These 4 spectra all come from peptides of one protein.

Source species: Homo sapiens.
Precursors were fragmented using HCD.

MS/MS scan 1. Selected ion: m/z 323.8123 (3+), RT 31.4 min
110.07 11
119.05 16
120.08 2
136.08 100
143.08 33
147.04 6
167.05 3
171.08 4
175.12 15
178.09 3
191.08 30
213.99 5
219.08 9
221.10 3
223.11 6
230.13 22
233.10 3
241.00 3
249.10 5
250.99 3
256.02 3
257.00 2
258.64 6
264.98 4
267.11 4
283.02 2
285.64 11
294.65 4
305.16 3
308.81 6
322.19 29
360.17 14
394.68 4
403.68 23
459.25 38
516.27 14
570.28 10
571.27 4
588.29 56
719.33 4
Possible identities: {"YSMEHFR": 0.99}
Identified fragments:
110.07 11 H immonium
119.05 16 none
120.08 2 F immonium
136.08 100 Y immonium
143.08 33 none
147.04 6 none
167.05 3 none
171.08 4 none
175.12 15 y1+
178.09 3 none
191.08 30 int SM-CO
213.99 5 none
219.08 9 int SM
221.10 3 none
223.11 6 a2+
230.13 22 y3++
233.10 3 none
241.00 3 none
249.10 5 int EH-H2O
250.99 3 none
256.02 3 none
257.00 2 none
258.64 6 none
264.98 4 none
267.11 4 int EH
283.02 2 none
285.64 11 y4-H2O++
294.65 4 y4++
305.16 3 y2-NH3+
308.81 6 none
322.19 29 y2+
360.17 14 y5++
394.68 4 y6-H2O++
403.68 23 y6++
459.25 38 y3+
516.27 14 none
570.28 10 y4-H2O+
571.27 4 none
588.29 56 y4+
719.33 4 y5+

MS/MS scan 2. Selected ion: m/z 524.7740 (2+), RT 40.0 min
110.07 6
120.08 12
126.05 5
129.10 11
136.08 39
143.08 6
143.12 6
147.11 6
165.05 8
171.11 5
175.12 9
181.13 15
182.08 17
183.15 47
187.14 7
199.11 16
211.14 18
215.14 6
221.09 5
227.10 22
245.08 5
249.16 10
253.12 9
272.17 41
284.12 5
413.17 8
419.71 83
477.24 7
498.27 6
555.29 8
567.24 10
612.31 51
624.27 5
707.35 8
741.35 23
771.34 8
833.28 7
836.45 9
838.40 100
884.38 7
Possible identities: {"PLPEGGPEPR": 0.99}
Identified fragments:
110.07 6 none
120.08 12 none
126.05 5 none
129.10 11 none
136.08 39 none
143.08 6 none
143.12 6 none
147.11 6 none
165.05 8 none
171.11 5 none
175.12 9 y1+
181.13 15 none
182.08 17 none
183.15 47 a2+
187.14 7 none
199.11 16 int PE-CO
211.14 18 b2+
215.14 6 none
221.09 5 none
227.10 22 int PE
245.08 5 none
249.16 10 none
253.12 9 none
272.17 41 y2+
284.12 5 int PEG
413.17 8 none
419.71 83 y8++
477.24 7 none
498.27 6 y4+
555.29 8 y5+
567.24 10 int PEGGPE
612.31 51 y6+
624.27 5 none
707.35 8 none
741.35 23 y7+
771.34 8 none
833.28 7 none
836.45 9 none
838.40 100 y8+
884.38 7 none

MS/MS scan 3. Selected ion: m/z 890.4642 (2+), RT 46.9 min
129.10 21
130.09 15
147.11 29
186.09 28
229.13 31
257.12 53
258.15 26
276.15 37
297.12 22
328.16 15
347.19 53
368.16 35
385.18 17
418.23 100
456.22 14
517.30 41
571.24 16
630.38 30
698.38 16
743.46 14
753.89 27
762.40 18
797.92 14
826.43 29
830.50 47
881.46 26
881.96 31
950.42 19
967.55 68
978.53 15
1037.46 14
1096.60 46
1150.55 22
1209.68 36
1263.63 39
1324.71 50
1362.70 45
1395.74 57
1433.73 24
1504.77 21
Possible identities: {"GAGAQADLEHSLLVAAEK": 0.99}
Identified fragments:
129.10 21 y1-H2O+
130.09 15 y1-NH3+
147.11 29 y1+
186.09 28 b3+
229.13 31 a4+
257.12 53 b4+
258.15 26 y2-H2O+
276.15 37 y2+
297.12 22 none
328.16 15 int AGAQ
347.19 53 y3+
368.16 35 b5-NH3+
385.18 17 b5+
418.23 100 y4+
456.22 14 b6+
517.30 41 y5+
571.24 16 b7+
630.38 30 y6+
698.38 16 y13++
743.46 14 y7+
753.89 27 y14-NH3++
762.40 18 y14++
797.92 14 y15++
826.43 29 y16++
830.50 47 y8+
881.46 26 parent-H2O++
881.96 31 parent-NH3++
950.42 19 b10+
967.55 68 y9+
978.53 15 none
1037.46 14 b11+
1096.60 46 y10+
1150.55 22 b12+
1209.68 36 y11+
1263.63 39 b13+
1324.71 50 y12+
1362.70 45 b14+
1395.74 57 y13+
1433.73 24 b15+
1504.77 21 b16+

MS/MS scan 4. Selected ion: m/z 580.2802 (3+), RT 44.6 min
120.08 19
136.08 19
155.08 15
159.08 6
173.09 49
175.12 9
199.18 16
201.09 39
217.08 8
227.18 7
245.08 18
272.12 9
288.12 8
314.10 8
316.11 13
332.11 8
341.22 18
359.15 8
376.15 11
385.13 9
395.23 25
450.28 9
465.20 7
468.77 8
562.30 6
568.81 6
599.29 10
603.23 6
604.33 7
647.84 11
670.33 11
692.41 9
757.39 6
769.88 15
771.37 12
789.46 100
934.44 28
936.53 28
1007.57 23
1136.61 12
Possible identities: {"AEDESAEAFPLEFKR": 0.99}
Identified fragments:
120.08 19 F immonium
136.08 19 none
155.08 15 none
159.08 6 int SA
173.09 49 a2+
175.12 9 y1+
199.18 16 none
201.09 39 b2+
217.08 8 int ES
227.18 7 none
245.08 18 int ED
272.12 9 int AEA
288.12 8 a3+
314.10 8 int DES-H2O
316.11 13 b3+
332.11 8 int DES
341.22 18 none
359.15 8 int SAEA
376.15 11 none
385.13 9 none
395.23 25 y6++
450.28 9 y3+
465.20 7 none
468.77 8 y7++
562.30 6 y4-NH3+
568.81 6 y9++
599.29 10 none
603.23 6 b6+
604.33 7 y10++
647.84 11 y11++
670.33 11 none
692.41 9 y5+
757.39 6 none
769.88 15 y13++
771.37 12 none
789.46 100 y6+
934.44 28 none
936.53 28 y7+
1007.57 23 y8+
1136.61 12 y9+

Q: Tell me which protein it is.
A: Pro-opiomelanocortin (POMC, P01189).

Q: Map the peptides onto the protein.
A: PLPEGGPEPR (115-124), YSMEHFR (139-145), AEDESAEAFPLEFKR (164-178), GAGAQADLEHSLLVAAEK (198-215).

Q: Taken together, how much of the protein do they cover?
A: 19% of the sequence (50 out of 267 residues).